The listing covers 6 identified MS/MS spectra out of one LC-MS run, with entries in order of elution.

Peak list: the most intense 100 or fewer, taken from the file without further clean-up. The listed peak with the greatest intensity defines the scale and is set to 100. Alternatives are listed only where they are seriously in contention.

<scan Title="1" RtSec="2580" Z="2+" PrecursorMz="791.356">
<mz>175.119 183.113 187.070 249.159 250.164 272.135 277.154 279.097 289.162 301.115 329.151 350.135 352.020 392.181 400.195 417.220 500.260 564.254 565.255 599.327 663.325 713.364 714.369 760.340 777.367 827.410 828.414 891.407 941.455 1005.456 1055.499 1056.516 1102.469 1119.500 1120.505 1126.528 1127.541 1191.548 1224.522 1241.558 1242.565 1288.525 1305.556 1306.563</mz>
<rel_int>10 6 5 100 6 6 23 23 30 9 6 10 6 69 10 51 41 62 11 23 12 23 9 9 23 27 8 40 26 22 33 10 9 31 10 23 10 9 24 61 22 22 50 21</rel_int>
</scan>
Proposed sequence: IYDANNNNVM(ox)QNR, probability 99%
Peaks accounted for:
m/z 175.119: y1
m/z 289.162: y2
m/z 417.220: y3
m/z 564.254: y4
m/z 663.325: y5
m/z 777.367: y6
m/z 891.407: y7
m/z 1005.456: y8
m/z 1119.500: y9
m/z 1305.556: y11
m/z 277.154: b2
m/z 392.181: b3
m/z 272.135: y2-NH3
m/z 400.195: y3-NH3
m/z 500.260: y4-CH4SO
m/z 599.327: y5-CH4SO
m/z 713.364: y6-CH4SO
m/z 760.340: y6-NH3
m/z 827.410: y7-CH4SO
m/z 941.455: y8-CH4SO
m/z 1055.499: y9-CH4SO
m/z 1102.469: y9-NH3
m/z 1126.528: y10-CH4SO
m/z 1241.558: y11-CH4SO
m/z 1288.525: y11-NH3
m/z 249.159: a2
m/z 187.070: internal DA
m/z 279.097: internal YD
m/z 301.115: internal DAN
m/z 350.135: internal YDA
m/z 250.164: a2 M+1
m/z 565.255: y4 M+1
m/z 714.369: y6-CH4SO M+1
m/z 828.414: y7-CH4SO M+1
m/z 1120.505: y9 M+1
m/z 1127.541: y10-CH4SO M+1
m/z 1242.565: y11-CH4SO M+1
m/z 1306.563: y11 M+1

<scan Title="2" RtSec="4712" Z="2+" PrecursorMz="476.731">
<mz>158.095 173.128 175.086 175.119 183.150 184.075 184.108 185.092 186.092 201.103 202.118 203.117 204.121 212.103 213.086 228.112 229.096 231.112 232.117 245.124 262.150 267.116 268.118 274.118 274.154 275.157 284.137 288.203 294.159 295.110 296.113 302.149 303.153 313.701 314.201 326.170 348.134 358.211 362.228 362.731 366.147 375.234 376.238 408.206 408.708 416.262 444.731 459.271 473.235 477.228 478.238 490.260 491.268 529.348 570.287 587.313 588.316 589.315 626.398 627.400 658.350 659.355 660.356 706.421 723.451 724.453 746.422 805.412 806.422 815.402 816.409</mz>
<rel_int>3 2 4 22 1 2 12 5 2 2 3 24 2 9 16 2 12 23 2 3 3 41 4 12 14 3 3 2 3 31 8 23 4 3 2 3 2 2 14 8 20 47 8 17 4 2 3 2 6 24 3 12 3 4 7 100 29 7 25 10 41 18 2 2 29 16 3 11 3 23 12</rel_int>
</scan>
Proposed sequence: M(ox)FAPDISR, probability 99%
Peaks accounted for:
m/z 175.119: y1
m/z 262.150: y2
m/z 375.234: y3
m/z 490.260: y4
m/z 587.313: y5
m/z 294.159: y5 2+
m/z 658.350: y6
m/z 805.412: y7
m/z 295.110: b2
m/z 366.147: b3
m/z 245.124: y2-NH3
m/z 358.211: y3-NH3
m/z 473.235: y4-NH3
m/z 570.287: y5-NH3
m/z 231.112: b2-CH4SO
m/z 302.149: b3-CH4SO
m/z 348.134: b3-H2O
m/z 267.116: a2
m/z 444.731: precursor-CH4SO 2+
m/z 185.092: internal PD-CO
m/z 213.086: internal PD
m/z 326.170: internal PDI
m/z 232.117: b2-CH4SO M+1
m/z 268.118: a2 M+1
m/z 296.113: b2 M+1
m/z 303.153: b3-CH4SO M+1
m/z 376.238: y3 M+1
m/z 491.268: y4 M+1
m/z 588.316: y5 M+1
m/z 589.315: y5 M+2
m/z 659.355: y6 M+1
m/z 660.356: y6 M+2
m/z 806.422: y7 M+1

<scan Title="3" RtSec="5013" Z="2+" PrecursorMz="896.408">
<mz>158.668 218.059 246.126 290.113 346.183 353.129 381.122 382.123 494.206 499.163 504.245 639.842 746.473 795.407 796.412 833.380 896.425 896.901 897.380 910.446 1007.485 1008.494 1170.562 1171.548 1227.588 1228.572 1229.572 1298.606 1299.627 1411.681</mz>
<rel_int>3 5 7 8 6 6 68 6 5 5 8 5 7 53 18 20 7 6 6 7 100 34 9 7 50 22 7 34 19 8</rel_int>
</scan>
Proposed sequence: YGC(cam)IAGYPDGTYKGNR, probability 99%
Peaks accounted for:
m/z 346.183: y3
m/z 795.407: y7
m/z 910.446: y8
m/z 1007.485: y9
m/z 504.245: y9 2+
m/z 1170.562: y10
m/z 1227.588: y11
m/z 1298.606: y12
m/z 1411.681: y13
m/z 381.122: b3
m/z 494.206: b4
m/z 353.129: a3
m/z 218.059: internal GC(cam)
m/z 382.123: b3 M+1
m/z 796.412: y7 M+1
m/z 1008.494: y9 M+1

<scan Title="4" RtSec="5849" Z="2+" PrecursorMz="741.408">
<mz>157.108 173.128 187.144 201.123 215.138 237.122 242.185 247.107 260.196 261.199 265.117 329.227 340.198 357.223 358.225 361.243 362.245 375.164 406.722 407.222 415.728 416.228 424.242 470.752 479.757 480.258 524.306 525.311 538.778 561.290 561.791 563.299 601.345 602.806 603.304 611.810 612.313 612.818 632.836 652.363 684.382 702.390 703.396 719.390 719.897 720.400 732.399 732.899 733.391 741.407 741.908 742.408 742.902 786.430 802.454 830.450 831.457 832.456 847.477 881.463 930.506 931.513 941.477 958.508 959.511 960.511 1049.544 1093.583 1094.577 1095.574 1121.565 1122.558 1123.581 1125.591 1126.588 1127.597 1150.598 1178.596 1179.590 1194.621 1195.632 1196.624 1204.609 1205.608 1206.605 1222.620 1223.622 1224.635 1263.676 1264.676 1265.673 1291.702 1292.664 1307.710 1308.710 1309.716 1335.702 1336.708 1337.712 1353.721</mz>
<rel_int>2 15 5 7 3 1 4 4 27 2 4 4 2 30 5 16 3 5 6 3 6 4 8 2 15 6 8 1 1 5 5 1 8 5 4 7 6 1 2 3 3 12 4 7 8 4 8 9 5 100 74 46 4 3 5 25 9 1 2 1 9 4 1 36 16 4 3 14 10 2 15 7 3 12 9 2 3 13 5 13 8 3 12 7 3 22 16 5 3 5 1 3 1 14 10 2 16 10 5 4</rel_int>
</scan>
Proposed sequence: TVRPFTQQYTLK, probability 99%
Peaks accounted for:
m/z 260.196: y2
m/z 361.243: y3
m/z 524.306: y4
m/z 652.363: y5
m/z 881.463: y7
m/z 1125.591: y9
m/z 563.299: y9 2+
m/z 201.123: b2
m/z 357.223: b3
m/z 601.345: b5
m/z 702.390: b6
m/z 830.450: b7
m/z 415.728: b7 2+
m/z 958.508: b8
m/z 479.757: b8 2+
m/z 1121.565: b9
m/z 561.290: b9 2+
m/z 1222.620: b10
m/z 611.810: b10 2+
m/z 1335.702: b11
m/z 242.185: y2-H2O
m/z 1263.676: y10-H2O
m/z 632.836: y10-NH3 2+
m/z 340.198: b3-NH3
m/z 684.382: b6-H2O
m/z 406.722: b7-H2O 2+
m/z 941.477: b8-NH3
m/z 470.752: b8-H2O 2+
m/z 1204.609: b10-H2O
m/z 602.806: b10-H2O 2+
m/z 173.128: a2
m/z 329.227: a3
m/z 802.454: a7
m/z 930.506: a8
m/z 1194.621: a10
m/z 1307.710: a11
m/z 732.399: precursor-H2O 2+
m/z 732.899: precursor-NH3 2+
m/z 741.407: precursor 2+
m/z 187.144: internal TL-CO
m/z 215.138: internal TL
m/z 237.122: internal YT-CO
m/z 247.107: internal YT-H2O
m/z 265.117: internal YT
m/z 261.199: y2 M+1
m/z 358.225: b3 M+1
m/z 362.245: y3 M+1
m/z 407.222: b7-H2O 2+ M+1
m/z 416.228: b7 2+ M+1
m/z 480.258: b8 2+ M+1
m/z 525.311: y4 M+1
m/z 561.791: b9 2+ M+1
m/z 603.304: b10-H2O 2+ M+1
m/z 612.313: b10 2+ M+1
m/z 612.818: b10 2+ M+2
m/z 703.396: b6 M+1
m/z 741.908: precursor 2+ M+1
m/z 742.408: precursor 2+ M+2
m/z 831.457: b7 M+1
m/z 832.456: b7 M+2
m/z 931.513: a8 M+1
m/z 959.511: b8 M+1
m/z 960.511: b8 M+2
m/z 1126.588: y9 M+1
m/z 1127.597: y9 M+2
m/z 1195.632: a10 M+1
m/z 1205.608: b10-H2O M+1
m/z 1206.605: b10-H2O M+2
m/z 1223.622: b10 M+1
m/z 1224.635: b10 M+2
m/z 1264.676: y10-H2O M+1
m/z 1265.673: y10-H2O M+2
m/z 1308.710: a11 M+1
m/z 1309.716: a11 M+2
m/z 1336.708: b11 M+1
m/z 1337.712: b11 M+2

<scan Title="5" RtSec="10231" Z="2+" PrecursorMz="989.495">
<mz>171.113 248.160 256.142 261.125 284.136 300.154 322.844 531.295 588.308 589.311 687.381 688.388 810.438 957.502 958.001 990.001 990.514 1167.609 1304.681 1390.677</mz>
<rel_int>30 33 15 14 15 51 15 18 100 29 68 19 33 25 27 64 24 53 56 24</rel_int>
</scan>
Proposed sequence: GLEVGM(ox)AHGYFIVGPWTK, probability 90%
Peaks accounted for:
m/z 248.160: y2
m/z 531.295: y4
m/z 588.308: y5
m/z 687.381: y6
m/z 1167.609: y10
m/z 1304.681: y11
m/z 171.113: b2
m/z 300.154: b3
m/z 1390.677: b13
m/z 957.502: precursor-CH4SO 2+
m/z 256.142: internal PW-CO
m/z 284.136: internal PW
m/z 589.311: y5 M+1
m/z 688.388: y6 M+1
m/z 958.001: precursor-CH4SO 2+ M+1

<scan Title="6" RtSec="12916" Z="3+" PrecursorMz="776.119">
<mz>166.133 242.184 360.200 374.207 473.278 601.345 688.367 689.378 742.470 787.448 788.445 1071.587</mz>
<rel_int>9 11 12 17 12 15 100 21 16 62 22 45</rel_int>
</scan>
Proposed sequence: LKPYLLLAETLGNLVSQLAGGR, probability 90%
Peaks accounted for:
m/z 360.200: y4
m/z 473.278: y5
m/z 601.345: y6
m/z 688.367: y7
m/z 787.448: y8
m/z 1071.587: y11
m/z 242.184: b2
m/z 374.207: internal PYL
m/z 788.445: y8 M+1

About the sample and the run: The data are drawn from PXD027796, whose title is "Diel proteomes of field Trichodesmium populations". Hand-picked colonies rinsed in filtered seawater, collected on 0.2 µm filters and flash frozen; SDS protein extraction, tube-gel trypsin digestion; 4 h C18 nanoLC gradient on a Q Exactive HF, MS1 m/z 380-1280, data-dependent acquisition. Experimental condition: organism: Trichodesmium; material: colonies of mixed morphology; setting: open ocean surface, subtropical Atlantic; extract: SDS protein extract, tryptic digest. Protease used: trypsin. The spectra were recorded on Q Exactive HF.